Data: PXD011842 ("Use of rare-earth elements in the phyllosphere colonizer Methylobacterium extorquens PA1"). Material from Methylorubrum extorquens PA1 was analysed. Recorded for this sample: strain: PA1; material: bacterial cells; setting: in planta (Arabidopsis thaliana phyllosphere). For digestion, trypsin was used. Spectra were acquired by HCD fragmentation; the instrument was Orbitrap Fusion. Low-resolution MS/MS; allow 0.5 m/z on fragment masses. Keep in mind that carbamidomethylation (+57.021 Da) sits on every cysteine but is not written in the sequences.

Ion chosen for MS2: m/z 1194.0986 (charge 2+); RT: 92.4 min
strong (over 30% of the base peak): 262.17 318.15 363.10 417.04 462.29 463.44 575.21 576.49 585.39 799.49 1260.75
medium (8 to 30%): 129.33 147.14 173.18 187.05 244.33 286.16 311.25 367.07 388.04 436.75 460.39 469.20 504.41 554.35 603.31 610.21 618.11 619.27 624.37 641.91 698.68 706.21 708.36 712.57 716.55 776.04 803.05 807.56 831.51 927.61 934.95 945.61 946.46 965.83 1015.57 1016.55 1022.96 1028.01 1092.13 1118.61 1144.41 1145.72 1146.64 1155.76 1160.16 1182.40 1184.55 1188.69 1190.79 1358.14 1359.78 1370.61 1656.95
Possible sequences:
- SVMADVLQNAVNEANQQIVTDK (prob. 99%)
Modifications: none | Elemental formula: C99H167N29O37S | Calculated monoisotopic mass: 2386.1798 Da | Precursor error: +1.2 ppm | Explained intensity: 39% | Bonds covered: 13 of 21 | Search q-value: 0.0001 | Species: Methylorubrum extorquens | Order not fixed by the main ion series: S1-V2, A4-D5, Q8-N12, E13-A14
Peak labels:
mz,ion
147.14,y1
262.17,y2
363.10,y3
462.29,y4
575.21,y5
831.51,y7
945.61,y8
1145.72,y10
187.05,b2
318.15,b3
504.41,b5
603.31,b6
716.55,b7
927.61,y8-18
585.39,b6-18
463.44,y4 13C